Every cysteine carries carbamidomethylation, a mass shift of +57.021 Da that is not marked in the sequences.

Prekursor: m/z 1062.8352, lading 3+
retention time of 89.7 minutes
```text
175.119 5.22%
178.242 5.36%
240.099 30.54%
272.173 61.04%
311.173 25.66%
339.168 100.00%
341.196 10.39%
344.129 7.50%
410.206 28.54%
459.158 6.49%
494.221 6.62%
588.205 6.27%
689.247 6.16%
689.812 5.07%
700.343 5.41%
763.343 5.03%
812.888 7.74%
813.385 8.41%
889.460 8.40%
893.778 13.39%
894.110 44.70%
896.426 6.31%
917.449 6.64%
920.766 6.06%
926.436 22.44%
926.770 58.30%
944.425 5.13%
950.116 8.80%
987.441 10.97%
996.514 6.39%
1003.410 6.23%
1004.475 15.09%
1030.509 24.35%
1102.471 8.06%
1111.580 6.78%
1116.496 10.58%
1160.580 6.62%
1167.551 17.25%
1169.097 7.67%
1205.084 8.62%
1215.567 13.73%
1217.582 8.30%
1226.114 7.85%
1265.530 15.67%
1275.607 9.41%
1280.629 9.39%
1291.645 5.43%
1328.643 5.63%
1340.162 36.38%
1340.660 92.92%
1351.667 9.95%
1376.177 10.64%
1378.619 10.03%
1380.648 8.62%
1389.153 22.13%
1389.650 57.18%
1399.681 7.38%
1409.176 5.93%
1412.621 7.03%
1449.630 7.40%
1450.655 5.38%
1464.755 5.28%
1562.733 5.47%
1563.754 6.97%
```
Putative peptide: [Gln->pyro-Glu]-QQVAPMDDETGKELVLALYDYQEKS[Phospho]PR [99%]
Modifications: cyclisation to pyroglutamate on the N-terminus and phosphorylation on S25 | Precursor mass error: +6.6 ppm | Explained intensity: 70% | Bonds covered: 14 of 26 | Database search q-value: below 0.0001 | From protein: Spectrin alpha chain, non-erythrocytic 1 (Sptan1, P16546) | Position in protein: 958-984 | Organism: Mus musculus | Observed mass: 3185.484 Da | Stretches of unproven order: Q1-Q2, P5-D7, D8-E13, Y21-S25
Peak identities: y1 (175.119), b2 (240.099), y2 (272.173), a3 (311.173), b3 (339.168), y3-H3PO4 (341.196), internal PMD (344.129), b4 (410.206), internal PMDD (459.158), y7++ (494.221), internal PMDDE (588.205), internal PMDDET (689.247), y10++ (689.812), b14++ (763.343), b15++ (812.888), b15++ isotope (813.385), y7-H3PO4 (889.460), b17-NH3++ (896.426), y24+++ (950.116), y7 (987.441), y8-H3PO4 (1004.475), y8 (1102.471), y9-H3PO4 (1167.551), y20++ (1217.582), y21-H3PO4++ (1226.114), y9 (1265.530), y10-H3PO4 (1280.629), y22-H3PO4++ (1291.645), y23-H3PO4++ (1340.162), y23-H3PO4++ isotope (1340.660), y11-H3PO4 (1351.667), y10 (1378.619), y23-NH3++ (1380.648), y23++ (1389.153), y23++ isotope (1389.650), b25-H3PO4++ (1409.176), b13 (1412.621), y11 (1449.630), y12-H3PO4 (1464.755), y12 (1562.733)

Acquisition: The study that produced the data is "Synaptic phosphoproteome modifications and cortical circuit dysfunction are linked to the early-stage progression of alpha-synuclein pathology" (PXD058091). Origin (species): Mus musculus. Recorded for this sample: strain: C57; material: sensorimotor cortex homogenate; treatment: alpha-synuclein preformed fibrils; time: 3 months post-injection; extract: phosphopeptide enrichment (PolyMAC). Protease used: trypsin. Spectra were recorded on Orbitrap Fusion Lumos using HCD fragmentation.